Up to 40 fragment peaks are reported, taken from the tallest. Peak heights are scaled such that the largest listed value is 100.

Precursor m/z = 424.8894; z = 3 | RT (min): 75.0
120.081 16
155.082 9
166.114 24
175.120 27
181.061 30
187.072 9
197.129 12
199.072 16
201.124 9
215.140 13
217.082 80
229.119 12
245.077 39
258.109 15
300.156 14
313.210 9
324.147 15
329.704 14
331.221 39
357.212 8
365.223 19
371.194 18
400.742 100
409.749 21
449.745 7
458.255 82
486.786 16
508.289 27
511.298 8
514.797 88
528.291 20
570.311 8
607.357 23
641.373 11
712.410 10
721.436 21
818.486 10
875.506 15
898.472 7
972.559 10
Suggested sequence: DELDAAIVDRR
Match confidence: 99%
Other candidates: n/a
Monoisotopic mass: 1271.6470 Da
Intensity explained: 71%
Bonds covered: 7 of 10
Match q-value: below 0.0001
Protein: Intermediate filament protein ifb-2 (ifb-2, Q19286)
Residues: 186-196
Taxon: Caenorhabditis elegans
Order taken from the database: D1-E2, I7-D9
Peak assignments: 400.74 y7(2+) | 514.80 y9(2+) | 458.26 y8(2+) | 217.08 a2 | 245.08 b2 | 331.22 y2 | 175.12 y1 | 166.11 y2(2+) | 528.29 y4-NH3 | 365.22 y6(2+) | 371.19 int LDAA | 258.11 int DAA | 329.70 y5(2+) | 300.16 int LDA | 229.12 int LD | 641.37 y5-NH3 | 712.41 y6-NH3 | 201.12 int LD-CO | 313.21 y2-H2O | 187.07 int DA | 570.31 y10-H2O(2+) | 898.47 y8-NH3 | 449.75 y8-NH3(2+)
Another precursor seems to contribute: FGPPGPPIHVGAK/3 at m/z 425.24, with 511.30 y5 | 721.44 y7 | 818.49 y8 | 875.51 y9 | 972.56 y10

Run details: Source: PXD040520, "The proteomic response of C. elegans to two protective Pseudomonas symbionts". Taxon: Caenorhabditis elegans. Sample details: material: whole body; genotype: wild type; treatment: Escherichia coli OP50 (control); time: 12 h post L4 (young adult); medium: peptone-free medium plates. The digestion used trypsin. Instrument and fragmentation method: Orbitrap Fusion Lumos, HCD.